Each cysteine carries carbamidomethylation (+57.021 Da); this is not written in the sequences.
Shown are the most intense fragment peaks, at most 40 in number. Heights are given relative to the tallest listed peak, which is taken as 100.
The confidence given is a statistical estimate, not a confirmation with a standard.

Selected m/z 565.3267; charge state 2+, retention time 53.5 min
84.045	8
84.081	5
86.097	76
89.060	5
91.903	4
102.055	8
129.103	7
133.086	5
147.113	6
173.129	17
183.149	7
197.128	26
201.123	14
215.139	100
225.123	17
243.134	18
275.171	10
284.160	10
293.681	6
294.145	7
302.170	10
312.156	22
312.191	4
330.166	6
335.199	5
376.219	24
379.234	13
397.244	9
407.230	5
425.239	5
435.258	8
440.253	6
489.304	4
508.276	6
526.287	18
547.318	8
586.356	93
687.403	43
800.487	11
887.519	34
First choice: ELSLTPITGAK
P(correct): 99%
Other contenders: none in contention
Modified residues: none
Formula: C50H88N12O17
Matched intensity: 82%
Bonds covered: 8 of 10
Taxon: Homo sapiens
Stretches of unproven order: E1-L2, G9-A10
Fragment matches: E-H2O immonium (84.045), K-NH3 immonium (84.081), L/I immonium (86.097), a1+ (102.055), y1-H2O+ (129.103), y1+ (147.113), y2-NH3+ (201.123), a2+ (215.139), b2-H2O+ (225.123), b2+ (243.134), y3+ (275.171), y6++ (293.681), a3+ (302.170), b3-H2O+ (312.156), internal LTP (312.191), b3+ (330.166), y7-H2O++ (335.199), y4+ (376.219), b4-H2O+ (425.239), y9-H2O++ (435.258), internal PITGA (440.253), y5+ (489.304), b5-H2O+ (526.287), y6+ (586.356), y7+ (687.403), y8+ (800.487), y9+ (887.519)

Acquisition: Origin (species): Homo sapiens. For digestion, trypsin was used. Frag. method: HCD.